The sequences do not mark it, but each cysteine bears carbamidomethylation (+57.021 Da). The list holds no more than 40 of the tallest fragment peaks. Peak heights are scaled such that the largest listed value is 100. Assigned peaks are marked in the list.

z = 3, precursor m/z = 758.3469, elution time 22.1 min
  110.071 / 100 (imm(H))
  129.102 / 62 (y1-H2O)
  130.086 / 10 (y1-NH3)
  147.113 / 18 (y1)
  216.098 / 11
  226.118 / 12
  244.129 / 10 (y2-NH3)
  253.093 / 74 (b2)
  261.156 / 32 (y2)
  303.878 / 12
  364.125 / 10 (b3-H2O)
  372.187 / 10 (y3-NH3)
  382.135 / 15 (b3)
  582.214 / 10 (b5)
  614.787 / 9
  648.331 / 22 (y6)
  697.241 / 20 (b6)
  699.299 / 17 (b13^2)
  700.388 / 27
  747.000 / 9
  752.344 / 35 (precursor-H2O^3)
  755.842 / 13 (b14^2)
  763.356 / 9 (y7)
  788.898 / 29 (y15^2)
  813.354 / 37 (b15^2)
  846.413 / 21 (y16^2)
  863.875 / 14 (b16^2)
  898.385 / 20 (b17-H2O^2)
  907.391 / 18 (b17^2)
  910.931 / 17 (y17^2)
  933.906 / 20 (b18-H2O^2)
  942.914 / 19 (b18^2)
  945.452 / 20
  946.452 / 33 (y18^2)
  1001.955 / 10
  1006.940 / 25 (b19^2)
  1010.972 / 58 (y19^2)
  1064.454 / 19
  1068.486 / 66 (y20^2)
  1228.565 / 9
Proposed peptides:
#1 HDEAEDASSGRLEIDTSAQNK, 99%
PTMs: none
Chemical formula: C90H145N29O40
Mass error: -0.7 ppm
Matched intensity: 86%
Backbone bonds with an ion: 14 of 20
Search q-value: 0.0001
Residues whose order the peaks leave open: A7-E13

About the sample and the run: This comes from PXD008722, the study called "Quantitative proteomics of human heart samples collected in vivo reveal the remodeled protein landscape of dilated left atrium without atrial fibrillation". The sample derives from Homo sapiens. Sample conditions: material: right atrium biopsy; clinical group: mitral valve regurgitation; fraction: 7. Protease: trypsin. The instrument was Q Exactive, and the fragmentation method was HCD.